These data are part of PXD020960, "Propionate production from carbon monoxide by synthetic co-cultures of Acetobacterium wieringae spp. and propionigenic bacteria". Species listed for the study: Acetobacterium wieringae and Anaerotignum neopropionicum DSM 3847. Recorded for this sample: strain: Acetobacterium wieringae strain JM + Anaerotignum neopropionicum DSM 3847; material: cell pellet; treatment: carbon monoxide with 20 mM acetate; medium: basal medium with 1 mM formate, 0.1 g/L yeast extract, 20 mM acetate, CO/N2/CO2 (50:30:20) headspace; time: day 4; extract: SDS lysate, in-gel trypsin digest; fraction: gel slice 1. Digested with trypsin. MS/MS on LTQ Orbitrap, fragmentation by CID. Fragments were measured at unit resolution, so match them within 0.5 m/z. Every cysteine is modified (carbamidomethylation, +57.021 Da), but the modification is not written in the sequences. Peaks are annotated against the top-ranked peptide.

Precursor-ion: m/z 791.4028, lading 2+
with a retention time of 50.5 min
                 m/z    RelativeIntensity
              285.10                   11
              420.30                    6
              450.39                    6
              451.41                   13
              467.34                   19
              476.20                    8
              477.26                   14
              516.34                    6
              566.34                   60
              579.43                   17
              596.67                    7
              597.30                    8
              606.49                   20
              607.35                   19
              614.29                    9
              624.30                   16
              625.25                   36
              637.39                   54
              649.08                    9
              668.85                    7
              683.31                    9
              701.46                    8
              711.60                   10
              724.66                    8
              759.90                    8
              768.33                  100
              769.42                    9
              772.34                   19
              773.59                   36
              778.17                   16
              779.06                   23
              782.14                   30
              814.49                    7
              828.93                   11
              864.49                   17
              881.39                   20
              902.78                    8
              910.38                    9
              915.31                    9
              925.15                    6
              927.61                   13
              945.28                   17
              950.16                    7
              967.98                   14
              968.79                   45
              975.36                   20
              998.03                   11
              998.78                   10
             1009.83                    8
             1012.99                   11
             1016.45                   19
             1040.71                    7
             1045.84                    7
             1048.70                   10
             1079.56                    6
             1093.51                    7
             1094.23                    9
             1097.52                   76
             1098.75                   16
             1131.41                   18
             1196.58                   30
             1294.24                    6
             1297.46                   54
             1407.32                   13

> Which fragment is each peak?
y3 +YLR 451.41 | y4 +D 566.34 | y5 +A 637.39 | y6 +M 768.33 | y7 +I 881.39 | y8 +S 968.79 | y9 +E 1097.52 | y10 +V 1196.58 | y11 +T 1297.46 | b3 +NGL 285.10 | b6 +TVE 614.29 | b7 +S 701.46 | b8 +I 814.49 | b9 +M 945.28 | b10 +A 1016.45 | b11 +D 1131.41 | y7-NH3 864.49 | y9-H2O 1079.56 | b5-H2O 467.34 | b6-NH3 597.30 | b7-H2O 683.31 | y6 13C 769.42

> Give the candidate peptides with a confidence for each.
NGLTVESIMADYLR, probability 0.99

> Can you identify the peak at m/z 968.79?
At m/z 968.79: y8, corresponding to the last 8 residues (SIMADYLR), charge 1+.